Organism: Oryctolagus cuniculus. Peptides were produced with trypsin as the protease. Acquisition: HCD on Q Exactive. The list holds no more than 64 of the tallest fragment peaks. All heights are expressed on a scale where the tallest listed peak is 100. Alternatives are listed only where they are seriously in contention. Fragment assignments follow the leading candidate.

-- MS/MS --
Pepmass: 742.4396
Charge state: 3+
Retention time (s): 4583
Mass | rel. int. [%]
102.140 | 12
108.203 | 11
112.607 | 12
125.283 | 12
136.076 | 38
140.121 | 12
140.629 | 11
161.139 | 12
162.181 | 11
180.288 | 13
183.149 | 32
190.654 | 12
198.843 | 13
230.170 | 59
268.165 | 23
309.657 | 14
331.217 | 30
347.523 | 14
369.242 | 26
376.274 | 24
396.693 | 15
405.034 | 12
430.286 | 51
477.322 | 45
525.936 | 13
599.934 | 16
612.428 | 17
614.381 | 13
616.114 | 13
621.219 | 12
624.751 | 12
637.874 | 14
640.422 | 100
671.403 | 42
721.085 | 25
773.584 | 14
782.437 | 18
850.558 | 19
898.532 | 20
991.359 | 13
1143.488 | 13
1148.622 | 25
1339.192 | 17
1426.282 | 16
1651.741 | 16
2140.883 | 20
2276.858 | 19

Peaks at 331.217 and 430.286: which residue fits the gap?
A difference of 99.069 is observed; it matches valine (V), residue mass 99.068.

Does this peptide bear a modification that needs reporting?
Yes; a TMT 6/10/11-plex tag on the N-terminus and a TMT 6/10/11-plex tag on K17.

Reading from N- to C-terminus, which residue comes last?
Lysine [K].

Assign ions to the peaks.
y1 (376.274), y2 (477.322), y3 (614.381), y4 (671.403), y6 (898.532), y8 (1148.622), b1 (331.217), b2 (430.286), b4 (640.422), b6 (850.558), y5-NH3 (782.437), a4 (612.428), PIG internal (268.165), imm Y (136.076), cleaved tag (230.170)

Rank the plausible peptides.
[TMT6plex]-TVPLPIGGLSYVQGHTK[TMT6plex] (prob. 0.99)

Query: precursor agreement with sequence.
The theoretical value, m/z 742.4401, yields a relative error of -0.7 ppm.

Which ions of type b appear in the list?
b1, b2, b4 and b6.

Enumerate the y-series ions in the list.
y1, y2, y3, y4, y6 and y8.

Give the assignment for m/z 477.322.
The signal at m/z 477.322 corresponds to y2, namely the last 2 residues (TK), charge 1+.